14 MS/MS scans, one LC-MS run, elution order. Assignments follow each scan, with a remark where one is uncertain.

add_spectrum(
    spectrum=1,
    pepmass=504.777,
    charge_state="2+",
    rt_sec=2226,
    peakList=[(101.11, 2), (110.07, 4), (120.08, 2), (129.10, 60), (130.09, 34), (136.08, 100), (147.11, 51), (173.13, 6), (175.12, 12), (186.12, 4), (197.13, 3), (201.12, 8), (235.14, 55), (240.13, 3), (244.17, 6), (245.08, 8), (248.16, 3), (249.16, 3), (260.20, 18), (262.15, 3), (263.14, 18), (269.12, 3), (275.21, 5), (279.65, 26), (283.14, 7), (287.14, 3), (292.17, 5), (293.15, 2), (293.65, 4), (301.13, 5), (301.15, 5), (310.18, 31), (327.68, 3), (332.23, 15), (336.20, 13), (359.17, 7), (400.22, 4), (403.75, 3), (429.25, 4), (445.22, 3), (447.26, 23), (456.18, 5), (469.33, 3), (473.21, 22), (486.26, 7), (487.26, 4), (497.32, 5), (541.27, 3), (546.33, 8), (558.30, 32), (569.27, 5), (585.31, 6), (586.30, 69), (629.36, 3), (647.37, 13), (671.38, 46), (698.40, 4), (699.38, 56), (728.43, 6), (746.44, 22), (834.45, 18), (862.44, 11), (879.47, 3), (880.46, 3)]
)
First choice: SDRNLIYK (prob. 0.95)
Fragment matches:
m/z 101.11: immonium K
m/z 129.10: y1-18
m/z 130.09: y1-17
m/z 136.08: immonium Y
m/z 147.11: y1
m/z 292.17: y2-18
m/z 293.15: y2-17
m/z 293.65: b5^2
m/z 310.18: y2
m/z 359.17: b3
m/z 403.75: y6^2
m/z 445.22: a4
m/z 456.18: b4-17
m/z 473.21: b4
m/z 497.32: int RNLI
m/z 558.30: a5
m/z 569.27: b5-17
m/z 586.30: b5
m/z 671.38: a6
m/z 699.38: b6
m/z 834.45: a7
m/z 862.44: b7

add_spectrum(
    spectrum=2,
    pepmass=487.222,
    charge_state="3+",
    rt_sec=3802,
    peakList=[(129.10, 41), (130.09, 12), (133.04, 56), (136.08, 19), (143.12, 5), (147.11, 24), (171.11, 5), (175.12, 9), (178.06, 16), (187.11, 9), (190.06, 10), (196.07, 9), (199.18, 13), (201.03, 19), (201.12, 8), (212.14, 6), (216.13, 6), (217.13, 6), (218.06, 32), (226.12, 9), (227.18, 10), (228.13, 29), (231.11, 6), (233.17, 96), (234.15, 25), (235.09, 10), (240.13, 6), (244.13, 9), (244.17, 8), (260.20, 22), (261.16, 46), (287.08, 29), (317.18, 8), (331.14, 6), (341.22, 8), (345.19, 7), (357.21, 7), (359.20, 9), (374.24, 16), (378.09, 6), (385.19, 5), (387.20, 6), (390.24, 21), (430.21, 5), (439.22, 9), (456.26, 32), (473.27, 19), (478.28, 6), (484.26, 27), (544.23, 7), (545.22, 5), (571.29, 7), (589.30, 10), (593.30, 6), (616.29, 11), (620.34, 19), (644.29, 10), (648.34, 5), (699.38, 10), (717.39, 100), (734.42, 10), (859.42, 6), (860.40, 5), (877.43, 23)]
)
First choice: not identified

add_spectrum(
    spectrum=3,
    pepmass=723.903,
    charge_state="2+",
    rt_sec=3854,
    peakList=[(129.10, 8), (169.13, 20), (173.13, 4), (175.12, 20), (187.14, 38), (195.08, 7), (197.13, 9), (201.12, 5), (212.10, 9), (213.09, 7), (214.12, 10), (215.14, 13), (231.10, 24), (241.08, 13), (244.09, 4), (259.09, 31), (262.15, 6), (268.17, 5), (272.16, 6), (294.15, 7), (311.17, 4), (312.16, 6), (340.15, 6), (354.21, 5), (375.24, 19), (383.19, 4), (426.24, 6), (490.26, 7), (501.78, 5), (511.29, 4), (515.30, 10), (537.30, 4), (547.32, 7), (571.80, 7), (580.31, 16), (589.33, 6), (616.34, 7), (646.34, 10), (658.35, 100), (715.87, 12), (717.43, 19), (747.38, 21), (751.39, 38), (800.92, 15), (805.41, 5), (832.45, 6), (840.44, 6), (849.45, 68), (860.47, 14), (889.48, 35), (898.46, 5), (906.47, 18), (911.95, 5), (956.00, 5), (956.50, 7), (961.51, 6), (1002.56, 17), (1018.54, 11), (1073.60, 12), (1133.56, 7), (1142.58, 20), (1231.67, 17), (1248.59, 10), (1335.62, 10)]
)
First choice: no confident match
A peptide near this m/z would explain some peaks: TLGTALGDKVDISR, charge 2, m/z 723.40; its peaks: y1 175.12, b2 215.14, y2 262.15, b3 272.16, y3 375.24, y4 490.26, y5 589.33, y6 717.43, y7 832.45, y8 889.48, y9 1002.56, y10 1073.60, y12 1231.67

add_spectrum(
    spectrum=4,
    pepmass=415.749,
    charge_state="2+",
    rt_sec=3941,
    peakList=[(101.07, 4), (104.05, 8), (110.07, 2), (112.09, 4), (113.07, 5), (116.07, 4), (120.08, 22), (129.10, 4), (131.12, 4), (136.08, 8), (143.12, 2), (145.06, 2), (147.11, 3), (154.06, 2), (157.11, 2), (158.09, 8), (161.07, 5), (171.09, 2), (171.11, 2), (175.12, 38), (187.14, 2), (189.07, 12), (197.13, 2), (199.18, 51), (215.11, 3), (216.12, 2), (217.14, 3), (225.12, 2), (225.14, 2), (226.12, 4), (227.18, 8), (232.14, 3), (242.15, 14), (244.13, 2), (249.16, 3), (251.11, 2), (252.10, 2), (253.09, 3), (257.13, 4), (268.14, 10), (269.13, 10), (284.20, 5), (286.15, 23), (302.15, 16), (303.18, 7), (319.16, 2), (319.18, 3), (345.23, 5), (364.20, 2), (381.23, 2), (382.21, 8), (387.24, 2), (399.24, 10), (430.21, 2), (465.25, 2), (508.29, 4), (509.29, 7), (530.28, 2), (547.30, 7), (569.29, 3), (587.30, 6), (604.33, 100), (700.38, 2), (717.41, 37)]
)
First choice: ILGMLQR (prob. 0.85)
Fragment matches:
m/z 101.07: immonium Q
m/z 104.05: immonium M
m/z 112.09: immonium R-17
m/z 143.12: int LG-28
m/z 157.11: y1-18
m/z 158.09: y1-17
m/z 161.07: int GM-28
m/z 171.11: int LG
m/z 175.12: y1
m/z 189.07: int GM
m/z 199.18: a2
m/z 227.18: b2
m/z 242.15: int LQ
m/z 284.20: b3
m/z 286.15: y2-17
m/z 302.15: int LGM
m/z 303.18: y2
m/z 399.24: y3-17
m/z 430.21: int GMLQ
m/z 530.28: y4-17
m/z 547.30: y4
m/z 587.30: y5-17
m/z 604.33: y5
m/z 700.38: y6-17
m/z 717.41: y6

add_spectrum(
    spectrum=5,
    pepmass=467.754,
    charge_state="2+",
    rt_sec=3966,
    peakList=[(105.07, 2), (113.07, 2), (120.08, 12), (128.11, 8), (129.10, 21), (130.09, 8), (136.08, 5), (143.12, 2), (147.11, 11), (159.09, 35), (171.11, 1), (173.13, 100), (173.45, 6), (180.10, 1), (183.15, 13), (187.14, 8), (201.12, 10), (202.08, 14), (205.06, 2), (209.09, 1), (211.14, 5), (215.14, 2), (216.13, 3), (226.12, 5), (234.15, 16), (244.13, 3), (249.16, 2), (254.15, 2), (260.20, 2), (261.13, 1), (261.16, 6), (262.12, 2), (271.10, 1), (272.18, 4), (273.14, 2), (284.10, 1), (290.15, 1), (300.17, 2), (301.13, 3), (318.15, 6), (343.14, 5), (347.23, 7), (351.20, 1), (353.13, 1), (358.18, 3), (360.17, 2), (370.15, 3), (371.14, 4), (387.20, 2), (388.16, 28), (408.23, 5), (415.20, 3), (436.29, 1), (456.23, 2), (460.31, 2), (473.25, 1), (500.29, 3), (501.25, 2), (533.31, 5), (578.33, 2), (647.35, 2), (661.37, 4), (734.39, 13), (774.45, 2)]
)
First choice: SISNWISK (prob. 0.95)
Fragment matches:
m/z 129.10: y1-18
m/z 130.09: y1-17
m/z 147.11: y1
m/z 159.09: immonium W
m/z 173.13: a2
m/z 201.12: b2
m/z 202.08: int SN
m/z 216.13: y2-18
m/z 234.15: y2
m/z 272.18: int WI-28
m/z 273.14: int NW-28
m/z 300.17: int WI
m/z 301.13: int NW
m/z 347.23: y3
m/z 370.15: int SNW-18
m/z 387.20: int WIS
m/z 388.16: int SNW
m/z 501.25: int ISNW
m/z 533.31: y4
m/z 647.35: y5
m/z 734.39: y6

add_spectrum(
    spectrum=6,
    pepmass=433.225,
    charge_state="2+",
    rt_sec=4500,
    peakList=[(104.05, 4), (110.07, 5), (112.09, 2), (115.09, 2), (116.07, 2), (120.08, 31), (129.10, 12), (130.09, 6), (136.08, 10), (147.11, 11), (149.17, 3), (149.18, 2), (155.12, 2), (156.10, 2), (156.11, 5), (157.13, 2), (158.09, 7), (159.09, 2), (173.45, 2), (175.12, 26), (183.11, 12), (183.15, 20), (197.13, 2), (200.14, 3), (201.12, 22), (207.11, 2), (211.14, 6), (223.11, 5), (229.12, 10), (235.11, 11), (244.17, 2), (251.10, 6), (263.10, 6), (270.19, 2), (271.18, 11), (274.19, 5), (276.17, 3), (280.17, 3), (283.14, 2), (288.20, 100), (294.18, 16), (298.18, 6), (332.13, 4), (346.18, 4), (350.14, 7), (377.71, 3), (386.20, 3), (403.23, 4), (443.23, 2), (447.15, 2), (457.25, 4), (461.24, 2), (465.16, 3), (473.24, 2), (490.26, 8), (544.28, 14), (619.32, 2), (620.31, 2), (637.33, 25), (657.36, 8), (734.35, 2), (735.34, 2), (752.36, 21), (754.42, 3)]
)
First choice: IDFSDLR (prob. 0.98)
Fragment matches:
m/z 112.09: immonium R-17
m/z 120.08: immonium F
m/z 158.09: y1-17
m/z 175.12: y1
m/z 201.12: a2
m/z 207.11: int FS-28
m/z 229.12: b2
m/z 235.11: int FS
m/z 263.10: int DF
m/z 270.19: y2-18
m/z 271.18: y2-17
m/z 288.20: y2
m/z 332.13: int DFS-18
m/z 350.14: int DFS
m/z 386.20: y3-17
m/z 403.23: y3
m/z 465.16: int DFSD
m/z 473.24: y4-17
m/z 490.26: y4
m/z 619.32: y5-18
m/z 620.31: y5-17
m/z 637.33: y5
m/z 734.35: y6-18
m/z 735.34: y6-17
m/z 752.36: y6

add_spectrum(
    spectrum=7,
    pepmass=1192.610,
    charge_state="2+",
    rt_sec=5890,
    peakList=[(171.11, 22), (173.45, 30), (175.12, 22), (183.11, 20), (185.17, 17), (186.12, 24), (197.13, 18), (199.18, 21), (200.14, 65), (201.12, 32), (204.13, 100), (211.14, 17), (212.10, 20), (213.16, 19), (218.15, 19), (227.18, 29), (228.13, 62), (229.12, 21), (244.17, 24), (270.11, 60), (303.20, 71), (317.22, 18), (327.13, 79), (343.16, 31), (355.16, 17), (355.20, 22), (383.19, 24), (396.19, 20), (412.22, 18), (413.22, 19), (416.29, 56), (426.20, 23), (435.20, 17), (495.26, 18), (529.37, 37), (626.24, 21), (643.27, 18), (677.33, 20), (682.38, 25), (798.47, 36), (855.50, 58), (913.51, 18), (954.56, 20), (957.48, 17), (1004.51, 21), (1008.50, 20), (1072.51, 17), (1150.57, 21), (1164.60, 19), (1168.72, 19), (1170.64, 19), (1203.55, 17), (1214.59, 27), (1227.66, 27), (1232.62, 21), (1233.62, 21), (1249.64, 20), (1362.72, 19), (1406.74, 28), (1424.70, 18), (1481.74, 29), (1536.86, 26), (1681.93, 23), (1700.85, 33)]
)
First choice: unassigned

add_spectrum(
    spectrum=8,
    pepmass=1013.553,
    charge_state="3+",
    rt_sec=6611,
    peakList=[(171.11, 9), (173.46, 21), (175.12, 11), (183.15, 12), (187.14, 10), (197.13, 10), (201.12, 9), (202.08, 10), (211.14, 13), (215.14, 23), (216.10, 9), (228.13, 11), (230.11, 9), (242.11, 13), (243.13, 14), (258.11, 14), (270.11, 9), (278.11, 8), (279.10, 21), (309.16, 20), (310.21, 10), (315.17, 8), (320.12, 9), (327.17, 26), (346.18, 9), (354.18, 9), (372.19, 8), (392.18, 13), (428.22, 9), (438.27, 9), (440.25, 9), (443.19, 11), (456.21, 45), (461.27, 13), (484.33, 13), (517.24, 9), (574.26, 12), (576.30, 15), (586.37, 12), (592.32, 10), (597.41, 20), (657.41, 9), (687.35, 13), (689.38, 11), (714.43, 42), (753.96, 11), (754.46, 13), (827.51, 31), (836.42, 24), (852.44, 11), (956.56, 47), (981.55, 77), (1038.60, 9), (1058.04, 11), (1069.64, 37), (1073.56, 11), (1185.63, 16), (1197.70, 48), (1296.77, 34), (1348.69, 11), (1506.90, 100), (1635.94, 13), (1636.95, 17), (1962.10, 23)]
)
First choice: GGSLGYGIASTLPTQEPIVQIELGASVRPK (prob. 0.90)
Fragment matches:
m/z 171.11: int LG
m/z 183.15: int LP-28
m/z 187.14: int TL-28
m/z 197.13: int TL-18
m/z 201.12: int SL
m/z 202.08: b3
m/z 211.14: int LP
m/z 215.14: int TL
m/z 216.10: int GAS
m/z 228.13: int VQ
m/z 230.11: int TQ
m/z 243.13: int IE
m/z 258.11: int QE
m/z 278.11: int GYG
m/z 309.16: int PTQ-18
m/z 310.21: int PIV
m/z 315.17: b4
m/z 327.17: int PTQ
m/z 354.18: b5-18
m/z 372.19: b5
m/z 438.27: int PIVQ
m/z 440.25: int LPTQ
m/z 456.21: int PTQE
m/z 517.24: b6-18
m/z 574.26: b7-18
m/z 586.37: y5
m/z 657.41: y6
m/z 687.35: b8-18
m/z 714.43: y7
m/z 753.96: y14^2
m/z 754.46: y14^2 isotope
m/z 827.51: y8
m/z 956.56: y9
m/z 1069.64: y10
m/z 1197.70: y11
m/z 1296.77: y12
m/z 1506.90: y14
m/z 1635.94: y15
m/z 1636.95: y15 isotope
m/z 1962.10: y18

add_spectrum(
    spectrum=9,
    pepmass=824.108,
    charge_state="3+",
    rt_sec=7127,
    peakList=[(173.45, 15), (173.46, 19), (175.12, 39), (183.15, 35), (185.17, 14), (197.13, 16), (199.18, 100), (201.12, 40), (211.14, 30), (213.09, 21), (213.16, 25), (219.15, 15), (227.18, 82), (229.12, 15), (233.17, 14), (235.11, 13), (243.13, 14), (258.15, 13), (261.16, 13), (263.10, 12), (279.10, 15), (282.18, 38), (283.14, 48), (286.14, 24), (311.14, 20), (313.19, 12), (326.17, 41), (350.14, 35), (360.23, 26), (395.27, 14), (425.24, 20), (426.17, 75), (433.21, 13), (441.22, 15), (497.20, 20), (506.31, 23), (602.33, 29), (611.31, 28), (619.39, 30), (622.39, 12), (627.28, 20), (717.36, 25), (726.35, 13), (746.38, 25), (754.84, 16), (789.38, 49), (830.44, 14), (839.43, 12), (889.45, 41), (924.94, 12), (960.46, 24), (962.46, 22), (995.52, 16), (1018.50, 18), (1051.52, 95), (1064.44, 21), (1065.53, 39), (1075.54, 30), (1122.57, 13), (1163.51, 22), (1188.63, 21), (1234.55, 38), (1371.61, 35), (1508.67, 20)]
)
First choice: unassigned

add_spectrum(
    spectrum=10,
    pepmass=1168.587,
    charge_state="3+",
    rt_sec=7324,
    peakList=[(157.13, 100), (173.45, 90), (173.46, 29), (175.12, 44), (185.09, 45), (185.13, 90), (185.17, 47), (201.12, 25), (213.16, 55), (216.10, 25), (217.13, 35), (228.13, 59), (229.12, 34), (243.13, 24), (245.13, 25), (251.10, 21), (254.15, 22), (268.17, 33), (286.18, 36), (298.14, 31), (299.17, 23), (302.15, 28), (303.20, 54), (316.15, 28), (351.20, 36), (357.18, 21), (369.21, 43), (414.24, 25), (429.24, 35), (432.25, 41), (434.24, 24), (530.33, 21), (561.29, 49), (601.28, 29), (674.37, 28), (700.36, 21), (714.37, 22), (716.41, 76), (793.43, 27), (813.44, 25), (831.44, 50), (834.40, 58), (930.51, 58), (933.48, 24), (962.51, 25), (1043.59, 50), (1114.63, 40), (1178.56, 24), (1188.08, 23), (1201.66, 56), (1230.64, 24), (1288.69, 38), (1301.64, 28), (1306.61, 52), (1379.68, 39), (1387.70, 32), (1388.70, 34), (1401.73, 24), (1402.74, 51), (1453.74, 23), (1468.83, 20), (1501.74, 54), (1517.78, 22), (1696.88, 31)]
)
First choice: unknown

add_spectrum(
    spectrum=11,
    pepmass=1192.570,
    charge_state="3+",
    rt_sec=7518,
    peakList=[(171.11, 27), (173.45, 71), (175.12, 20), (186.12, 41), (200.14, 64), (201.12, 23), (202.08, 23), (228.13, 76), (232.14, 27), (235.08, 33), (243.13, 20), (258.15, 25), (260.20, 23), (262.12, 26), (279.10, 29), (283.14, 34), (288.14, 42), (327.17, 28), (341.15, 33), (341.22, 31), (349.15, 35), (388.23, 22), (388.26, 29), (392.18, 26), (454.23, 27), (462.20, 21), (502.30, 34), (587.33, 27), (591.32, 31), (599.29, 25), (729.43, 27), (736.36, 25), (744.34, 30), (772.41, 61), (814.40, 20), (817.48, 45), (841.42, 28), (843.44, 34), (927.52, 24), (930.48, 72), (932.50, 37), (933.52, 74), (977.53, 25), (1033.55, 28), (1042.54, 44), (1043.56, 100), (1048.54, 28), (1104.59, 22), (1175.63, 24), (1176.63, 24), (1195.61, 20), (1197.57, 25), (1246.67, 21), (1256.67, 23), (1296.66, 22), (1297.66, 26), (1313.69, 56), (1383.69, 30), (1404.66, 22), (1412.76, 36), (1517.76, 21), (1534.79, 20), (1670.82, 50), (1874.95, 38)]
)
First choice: not identified

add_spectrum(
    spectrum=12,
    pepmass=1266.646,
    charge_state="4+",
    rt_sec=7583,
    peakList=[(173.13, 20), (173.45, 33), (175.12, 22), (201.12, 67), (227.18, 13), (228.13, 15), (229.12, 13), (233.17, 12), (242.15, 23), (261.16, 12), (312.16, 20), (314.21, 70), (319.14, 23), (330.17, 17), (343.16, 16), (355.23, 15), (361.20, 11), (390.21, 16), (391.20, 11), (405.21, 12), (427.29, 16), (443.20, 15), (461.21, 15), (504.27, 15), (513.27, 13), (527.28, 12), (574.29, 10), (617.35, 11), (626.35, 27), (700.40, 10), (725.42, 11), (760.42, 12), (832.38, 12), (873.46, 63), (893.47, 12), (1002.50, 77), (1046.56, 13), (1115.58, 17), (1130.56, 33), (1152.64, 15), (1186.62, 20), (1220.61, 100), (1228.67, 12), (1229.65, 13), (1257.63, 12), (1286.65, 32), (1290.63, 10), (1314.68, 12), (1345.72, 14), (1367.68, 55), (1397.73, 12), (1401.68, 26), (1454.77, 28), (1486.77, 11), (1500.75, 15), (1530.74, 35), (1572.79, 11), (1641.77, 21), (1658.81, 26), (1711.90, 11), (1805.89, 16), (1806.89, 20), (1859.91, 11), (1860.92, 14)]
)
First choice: unknown

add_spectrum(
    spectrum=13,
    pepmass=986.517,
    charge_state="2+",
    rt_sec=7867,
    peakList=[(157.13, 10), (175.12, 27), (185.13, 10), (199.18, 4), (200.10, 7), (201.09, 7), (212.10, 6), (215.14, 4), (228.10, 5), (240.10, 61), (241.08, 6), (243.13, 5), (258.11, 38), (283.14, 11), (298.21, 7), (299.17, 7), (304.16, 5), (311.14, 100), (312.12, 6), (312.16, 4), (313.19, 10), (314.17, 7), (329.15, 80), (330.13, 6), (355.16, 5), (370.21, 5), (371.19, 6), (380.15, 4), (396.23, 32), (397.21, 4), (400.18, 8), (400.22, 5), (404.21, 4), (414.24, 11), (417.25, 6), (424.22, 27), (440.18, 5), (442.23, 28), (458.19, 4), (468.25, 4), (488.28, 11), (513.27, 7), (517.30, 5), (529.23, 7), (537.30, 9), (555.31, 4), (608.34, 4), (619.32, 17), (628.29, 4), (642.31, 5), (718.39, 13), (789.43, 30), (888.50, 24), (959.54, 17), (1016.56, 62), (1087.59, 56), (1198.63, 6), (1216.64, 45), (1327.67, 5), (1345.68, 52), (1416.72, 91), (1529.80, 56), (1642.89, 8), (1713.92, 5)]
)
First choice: none found
A peptide near this m/z would explain some peaks: EQAIIAEEAGAVAVMALER, charge 2, m/z 986.01; its peaks: y1 175.12, b2 258.11, y2 304.16, b3 329.15, y3 417.25, b4 442.23, y4 488.28, b5 555.31, y5 619.32, y6 718.39, y7 789.43, y8 888.50, y9 959.54, y10 1016.56, y11 1087.59, y12 1216.64, y13 1345.68, y14 1416.72, y15 1529.80, y16 1642.89, y17 1713.92

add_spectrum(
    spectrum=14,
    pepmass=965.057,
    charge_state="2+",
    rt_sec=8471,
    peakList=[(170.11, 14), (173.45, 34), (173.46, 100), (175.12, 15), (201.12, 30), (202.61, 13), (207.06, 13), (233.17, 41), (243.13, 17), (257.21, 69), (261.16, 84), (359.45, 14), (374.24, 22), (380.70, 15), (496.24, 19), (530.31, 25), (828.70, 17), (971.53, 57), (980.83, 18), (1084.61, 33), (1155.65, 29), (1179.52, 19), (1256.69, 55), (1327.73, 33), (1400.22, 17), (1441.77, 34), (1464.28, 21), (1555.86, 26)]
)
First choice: not identified

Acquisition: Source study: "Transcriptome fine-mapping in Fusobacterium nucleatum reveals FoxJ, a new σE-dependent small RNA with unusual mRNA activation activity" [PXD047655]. Species sampled: Fusobacterium nucleatum subsp. nucleatum ATCC 23726. Recorded for this sample: strain: ATCC 23726; material: cells; genome: NZ_CP028109.1. Digested with trypsin. MS instrument: Orbitrap Fusion | fragmentation: HCD.